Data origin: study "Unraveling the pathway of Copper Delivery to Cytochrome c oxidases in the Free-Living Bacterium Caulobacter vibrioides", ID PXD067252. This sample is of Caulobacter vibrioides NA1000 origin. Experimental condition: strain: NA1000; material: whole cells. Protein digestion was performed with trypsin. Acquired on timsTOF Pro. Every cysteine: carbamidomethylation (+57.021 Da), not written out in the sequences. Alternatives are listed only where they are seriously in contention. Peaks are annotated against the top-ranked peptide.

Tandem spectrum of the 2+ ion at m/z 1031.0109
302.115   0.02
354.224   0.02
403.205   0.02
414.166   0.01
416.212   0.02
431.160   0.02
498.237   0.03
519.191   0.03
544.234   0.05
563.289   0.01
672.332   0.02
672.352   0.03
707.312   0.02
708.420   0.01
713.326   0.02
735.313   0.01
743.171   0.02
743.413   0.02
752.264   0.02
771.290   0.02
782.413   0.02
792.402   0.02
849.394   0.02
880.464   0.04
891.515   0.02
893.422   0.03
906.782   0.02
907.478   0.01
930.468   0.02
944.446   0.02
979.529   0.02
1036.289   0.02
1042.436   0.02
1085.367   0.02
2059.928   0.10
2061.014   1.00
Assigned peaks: {"y4": 416.212, "y5": 563.289, "y15^2+": 880.464, "b2": 302.115, "b3": 431.160, "b4": 544.234, "b5": 672.332, "precursor": 2061.014}
Candidates, best first:
- WDEIKPQVHHVEFPDGK: 90%
Molecular formula: C95H137N25O27 | Cleavages seen: 6 of 16 | From protein: Adenosylhomocysteinase (ahcY, Q9ABH0) | Protein positions: 349-365 | Order taken from the database: W1-D2, P6-E12, P14-K17